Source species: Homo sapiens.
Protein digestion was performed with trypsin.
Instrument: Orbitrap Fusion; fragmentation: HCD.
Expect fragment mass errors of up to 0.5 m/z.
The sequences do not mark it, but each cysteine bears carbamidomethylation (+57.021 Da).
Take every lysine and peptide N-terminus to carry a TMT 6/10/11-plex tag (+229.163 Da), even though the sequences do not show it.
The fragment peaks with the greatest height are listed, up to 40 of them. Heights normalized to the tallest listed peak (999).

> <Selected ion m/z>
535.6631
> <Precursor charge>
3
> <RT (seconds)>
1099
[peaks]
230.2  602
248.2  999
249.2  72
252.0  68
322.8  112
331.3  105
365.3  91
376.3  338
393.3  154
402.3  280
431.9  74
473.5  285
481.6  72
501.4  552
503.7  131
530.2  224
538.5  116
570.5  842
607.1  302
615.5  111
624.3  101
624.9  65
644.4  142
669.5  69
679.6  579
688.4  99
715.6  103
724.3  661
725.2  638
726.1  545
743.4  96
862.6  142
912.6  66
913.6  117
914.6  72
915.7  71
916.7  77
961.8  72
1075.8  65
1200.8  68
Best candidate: KFGAQNVARR (favoured, 75%); QKFHTEK (outside chance, 20%)
More than one sequence is compatible with the scan.
Fragment ions under the best match:
mz,ion
331.3,y2
402.3,y3
431.9,b4²⁺
501.4,y4
615.5,y5
743.4,y6
862.6,b4